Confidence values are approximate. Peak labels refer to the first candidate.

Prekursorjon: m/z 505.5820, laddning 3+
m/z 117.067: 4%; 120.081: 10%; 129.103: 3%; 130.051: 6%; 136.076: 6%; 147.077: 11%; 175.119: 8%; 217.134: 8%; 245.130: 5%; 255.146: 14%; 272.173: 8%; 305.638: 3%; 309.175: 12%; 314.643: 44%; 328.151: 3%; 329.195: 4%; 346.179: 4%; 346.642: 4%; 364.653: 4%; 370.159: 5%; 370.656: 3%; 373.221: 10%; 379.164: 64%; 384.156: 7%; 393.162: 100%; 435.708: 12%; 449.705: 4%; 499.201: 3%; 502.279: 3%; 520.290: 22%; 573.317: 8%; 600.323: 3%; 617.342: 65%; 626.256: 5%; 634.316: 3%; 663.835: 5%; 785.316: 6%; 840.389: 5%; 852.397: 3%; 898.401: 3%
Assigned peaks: y_1 (175.119), y_2 (272.173), y_3 (373.221), y_4 (520.290), y_5 (617.342), y_5++ (309.175), b_8 (785.316), b_9 (898.401), y_2-NH3 (255.146), y_4-H2O (502.279), a_2 (117.067), int(PFT) (346.179), imm. F (120.081)
Match: GSGFVAVEIPFTPR plus a calcium ion in place of two protons (+37.947 Da), site not determined (tentative, 40%)

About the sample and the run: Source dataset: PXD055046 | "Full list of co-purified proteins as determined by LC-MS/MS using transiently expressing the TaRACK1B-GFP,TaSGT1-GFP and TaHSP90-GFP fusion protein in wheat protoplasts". The biological material was derived from Triticum aestivum. GFP-tagged wheat proteins TaRACK1B, TaSGT1 and TaHSP90 were transiently expressed in wheat protoplasts and immunoprecipitated to identify their co-purifying interacting proteins by LC-MS/MS. Each run holds the pull-down of one bait protein. Sample conditions: material: protoplasts; genotype: transient expression of TaSGT1-GFP; treatment: bait TaSGT1-GFP; time: 16 h after transfection; extract: immunoprecipitation eluate. For digestion, trypsin was used. Fragmentation technique: HCD.